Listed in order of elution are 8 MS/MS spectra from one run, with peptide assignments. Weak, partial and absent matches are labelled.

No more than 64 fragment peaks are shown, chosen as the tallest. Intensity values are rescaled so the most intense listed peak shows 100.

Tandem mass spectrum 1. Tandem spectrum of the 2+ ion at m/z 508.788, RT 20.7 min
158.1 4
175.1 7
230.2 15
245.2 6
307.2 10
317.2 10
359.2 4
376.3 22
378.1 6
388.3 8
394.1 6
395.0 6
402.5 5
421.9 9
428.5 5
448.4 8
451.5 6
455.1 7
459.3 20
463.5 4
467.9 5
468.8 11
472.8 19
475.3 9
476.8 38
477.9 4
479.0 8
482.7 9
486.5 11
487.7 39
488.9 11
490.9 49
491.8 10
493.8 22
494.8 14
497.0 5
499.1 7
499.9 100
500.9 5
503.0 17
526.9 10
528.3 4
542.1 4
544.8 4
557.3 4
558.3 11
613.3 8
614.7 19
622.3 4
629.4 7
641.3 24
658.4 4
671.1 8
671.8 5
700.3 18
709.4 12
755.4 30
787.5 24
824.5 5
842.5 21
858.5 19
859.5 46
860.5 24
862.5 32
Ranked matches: {"(+229.16)-SGNGIPSR": "possible"}
Matched peaks:
- y_1, 175.1
- y_3, 359.2
- y_7, 700.3
- b_1, 317.2
- b_5, 658.4
- b_6, 755.4
- b_7, 842.5
- y_1-NH3, 158.1
- y_2-NH3, 245.2
- b_4-NH3, 528.3
- b_5-NH3, 641.3
- b_7-H2O, 824.5
- precursor-H2O^2, 499.9

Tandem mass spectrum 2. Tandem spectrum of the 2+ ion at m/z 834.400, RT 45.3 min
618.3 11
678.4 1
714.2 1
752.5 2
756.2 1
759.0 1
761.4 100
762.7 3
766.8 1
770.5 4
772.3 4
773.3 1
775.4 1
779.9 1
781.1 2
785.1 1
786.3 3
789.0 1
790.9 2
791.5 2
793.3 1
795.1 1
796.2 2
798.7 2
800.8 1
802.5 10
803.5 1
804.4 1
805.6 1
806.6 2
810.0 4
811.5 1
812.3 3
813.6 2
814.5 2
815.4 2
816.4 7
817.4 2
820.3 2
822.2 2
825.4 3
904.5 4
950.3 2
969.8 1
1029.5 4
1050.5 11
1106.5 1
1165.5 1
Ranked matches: not identified

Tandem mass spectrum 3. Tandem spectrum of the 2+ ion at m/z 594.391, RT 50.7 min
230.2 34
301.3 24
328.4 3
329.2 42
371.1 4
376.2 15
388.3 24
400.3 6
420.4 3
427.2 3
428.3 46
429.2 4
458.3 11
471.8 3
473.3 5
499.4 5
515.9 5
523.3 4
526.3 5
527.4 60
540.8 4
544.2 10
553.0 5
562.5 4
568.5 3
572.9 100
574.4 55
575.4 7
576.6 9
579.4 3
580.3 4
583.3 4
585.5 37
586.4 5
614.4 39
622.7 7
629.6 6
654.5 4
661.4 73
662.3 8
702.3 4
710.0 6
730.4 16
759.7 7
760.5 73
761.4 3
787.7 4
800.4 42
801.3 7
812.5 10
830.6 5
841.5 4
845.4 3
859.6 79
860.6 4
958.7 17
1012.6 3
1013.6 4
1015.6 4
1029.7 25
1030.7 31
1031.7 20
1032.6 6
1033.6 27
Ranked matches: {"(+229.16)-VVVSPTK(+229.16)": "likely"}
Matched peaks:
- y_1, 376.2
- y_3, 574.4
- y_4, 661.4
- y_5, 760.5
- y_6, 859.6
- b_1, 329.2
- b_2, 428.3
- b_3, 527.4
- b_4, 614.4
- b_6, 812.5
- y_6-H2O, 841.5
- a_1, 301.3
- a_2, 400.3
- a_3, 499.4
- precursor-H2O^2, 585.5
- b_2 M+1, 429.2
- y_3 M+1, 575.4
- y_4 M+1, 662.3
- y_5 M+1, 761.4
- y_6 M+1, 860.6

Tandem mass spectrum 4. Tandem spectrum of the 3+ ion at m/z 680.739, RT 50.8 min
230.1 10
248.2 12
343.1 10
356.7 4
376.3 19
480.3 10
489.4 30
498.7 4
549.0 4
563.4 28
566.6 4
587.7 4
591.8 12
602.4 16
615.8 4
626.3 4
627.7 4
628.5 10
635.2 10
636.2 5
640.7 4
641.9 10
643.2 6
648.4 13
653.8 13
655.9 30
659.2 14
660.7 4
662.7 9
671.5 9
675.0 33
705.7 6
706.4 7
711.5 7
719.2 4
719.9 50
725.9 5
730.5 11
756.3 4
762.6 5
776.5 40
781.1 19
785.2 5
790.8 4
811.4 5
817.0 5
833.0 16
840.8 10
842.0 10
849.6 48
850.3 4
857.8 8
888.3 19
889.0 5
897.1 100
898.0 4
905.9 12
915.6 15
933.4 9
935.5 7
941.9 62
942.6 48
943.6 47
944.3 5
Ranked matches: no confident match

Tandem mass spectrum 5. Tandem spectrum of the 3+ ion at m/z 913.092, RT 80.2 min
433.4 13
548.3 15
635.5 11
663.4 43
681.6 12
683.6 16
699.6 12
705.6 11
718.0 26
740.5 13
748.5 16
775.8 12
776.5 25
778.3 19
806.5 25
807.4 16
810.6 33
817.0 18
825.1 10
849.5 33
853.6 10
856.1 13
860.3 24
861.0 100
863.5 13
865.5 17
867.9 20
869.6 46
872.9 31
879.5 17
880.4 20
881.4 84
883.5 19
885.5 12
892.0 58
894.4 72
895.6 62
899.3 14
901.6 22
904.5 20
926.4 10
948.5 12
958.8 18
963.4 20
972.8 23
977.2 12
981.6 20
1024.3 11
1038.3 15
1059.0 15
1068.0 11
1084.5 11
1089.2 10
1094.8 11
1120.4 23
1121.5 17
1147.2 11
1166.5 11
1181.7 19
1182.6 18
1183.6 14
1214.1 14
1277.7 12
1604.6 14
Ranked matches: {"(+229.16)-VQEGYTC(+57.02)DC(+57.02)FDGYHLDTAK(+229.16)": "likely"}
Matched peaks:
- y_3, 548.3
- y_4, 663.4
- y_5, 776.5
- b_5, 806.5
- b_11, 1604.6
- b_14^2, 981.6
- b_15^2, 1038.3
- b_18^2, 1181.7
- a_6, 879.5
- b_5 M+1, 807.4

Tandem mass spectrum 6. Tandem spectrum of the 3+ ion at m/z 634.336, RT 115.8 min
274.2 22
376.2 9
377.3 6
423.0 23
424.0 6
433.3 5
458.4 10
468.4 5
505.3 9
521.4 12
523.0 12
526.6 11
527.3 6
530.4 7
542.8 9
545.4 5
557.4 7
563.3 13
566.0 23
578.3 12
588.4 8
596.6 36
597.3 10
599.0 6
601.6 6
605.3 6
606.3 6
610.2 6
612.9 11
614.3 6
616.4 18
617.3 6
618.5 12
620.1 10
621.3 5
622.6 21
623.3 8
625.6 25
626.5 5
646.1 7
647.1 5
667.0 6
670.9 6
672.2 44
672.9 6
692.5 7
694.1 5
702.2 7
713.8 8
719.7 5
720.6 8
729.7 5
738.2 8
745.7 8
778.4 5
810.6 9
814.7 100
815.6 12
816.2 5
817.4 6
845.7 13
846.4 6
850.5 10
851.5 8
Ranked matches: unassigned

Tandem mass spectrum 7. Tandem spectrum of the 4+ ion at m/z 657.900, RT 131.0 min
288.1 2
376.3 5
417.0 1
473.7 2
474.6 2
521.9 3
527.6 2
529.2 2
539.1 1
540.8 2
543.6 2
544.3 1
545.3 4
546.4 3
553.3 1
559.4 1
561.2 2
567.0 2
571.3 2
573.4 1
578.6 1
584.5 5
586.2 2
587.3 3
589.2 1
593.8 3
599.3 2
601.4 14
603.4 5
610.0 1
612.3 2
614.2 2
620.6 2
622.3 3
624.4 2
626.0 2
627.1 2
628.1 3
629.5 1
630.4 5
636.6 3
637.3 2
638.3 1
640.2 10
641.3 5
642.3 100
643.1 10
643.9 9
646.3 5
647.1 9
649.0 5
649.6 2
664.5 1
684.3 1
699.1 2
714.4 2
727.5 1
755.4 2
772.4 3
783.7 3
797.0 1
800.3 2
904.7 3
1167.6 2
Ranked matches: no peptide assigned

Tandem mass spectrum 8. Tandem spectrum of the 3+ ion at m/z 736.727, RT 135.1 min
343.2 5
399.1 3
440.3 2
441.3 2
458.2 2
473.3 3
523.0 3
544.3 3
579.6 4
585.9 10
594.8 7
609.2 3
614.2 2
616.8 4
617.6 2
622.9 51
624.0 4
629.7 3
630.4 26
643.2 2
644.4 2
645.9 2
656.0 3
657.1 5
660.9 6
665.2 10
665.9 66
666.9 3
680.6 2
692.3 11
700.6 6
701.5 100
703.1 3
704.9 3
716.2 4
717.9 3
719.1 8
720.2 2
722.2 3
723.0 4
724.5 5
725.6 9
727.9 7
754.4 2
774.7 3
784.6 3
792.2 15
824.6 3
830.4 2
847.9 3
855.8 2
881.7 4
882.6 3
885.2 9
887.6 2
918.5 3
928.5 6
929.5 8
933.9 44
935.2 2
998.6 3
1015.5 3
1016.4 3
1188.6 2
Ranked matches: unknown

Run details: The sample derives from Homo sapiens. Recorded for this sample: fraction: 17. The protein sample was treated with trypsin for digestion. The instrument was Orbitrap Fusion Lumos, and the fragmentation method was CID. Fragment tolerance: 0.5 m/z.